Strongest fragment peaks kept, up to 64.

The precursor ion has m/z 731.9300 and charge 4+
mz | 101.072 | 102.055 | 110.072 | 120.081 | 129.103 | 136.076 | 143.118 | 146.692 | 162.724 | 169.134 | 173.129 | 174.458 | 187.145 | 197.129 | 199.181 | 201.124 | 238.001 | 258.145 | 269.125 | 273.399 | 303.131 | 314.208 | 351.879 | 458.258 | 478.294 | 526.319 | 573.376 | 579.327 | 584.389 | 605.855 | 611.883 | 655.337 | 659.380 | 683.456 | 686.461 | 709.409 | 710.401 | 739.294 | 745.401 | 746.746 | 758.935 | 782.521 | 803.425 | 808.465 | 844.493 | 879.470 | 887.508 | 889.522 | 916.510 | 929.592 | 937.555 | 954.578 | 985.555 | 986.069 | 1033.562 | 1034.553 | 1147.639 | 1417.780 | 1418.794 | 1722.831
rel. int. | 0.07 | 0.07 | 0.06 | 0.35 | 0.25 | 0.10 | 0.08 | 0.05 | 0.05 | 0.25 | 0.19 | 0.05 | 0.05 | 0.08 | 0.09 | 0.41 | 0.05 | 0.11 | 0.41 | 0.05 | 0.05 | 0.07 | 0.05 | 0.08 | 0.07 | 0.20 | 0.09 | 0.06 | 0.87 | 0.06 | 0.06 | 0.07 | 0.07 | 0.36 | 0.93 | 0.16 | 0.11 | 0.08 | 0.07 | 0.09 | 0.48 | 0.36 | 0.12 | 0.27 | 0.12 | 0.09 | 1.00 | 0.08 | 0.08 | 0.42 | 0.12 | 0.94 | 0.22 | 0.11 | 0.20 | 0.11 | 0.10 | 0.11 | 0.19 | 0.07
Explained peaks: Imm-F (120.081), y1-H2O (129.103), b3-H2O(2+) (169.134), internal VT-CO (173.129), internal PV (197.129), internal VT (201.124), internal VSA (258.145), internal PGN (269.125), b10(2+) (526.319), b5 (573.376), y5 (584.389), y6 (683.456), b6 (686.461), y12(2+) (709.409), y21(3+) (746.746), y13(2+) (758.935), y7 (782.521), y14(2+) (808.465), y16(2+) (887.508), y8 (929.592), b9-NH3 (937.555), b9 (954.578), y18(2+) (985.555), y12 (1417.780), y12+i (1418.794)
Putative peptide: KIIFALPGNPVSAVVTC(+57.02)NLFVVPALRK isolated at M+1 90%
Modified residues: carbamidomethylation on C17; Molecular formula: C137H227N35O33S; Theoretical neutral mass: 2922.6881 Da; From protein: Gephyrin (GPHN, Q9NQX3); Measured neutral mass: 2923.691 Da (M+1 peak); Stretches of unproven order: K1-A5, P7-N9, S12-A13, T16-L19, P23-K27

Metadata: This one is from Homo sapiens. Sample details: extract: K-GG peptide immunoprecipitation; treatment: none. Digestion: trypsin. Fragmented using HCD.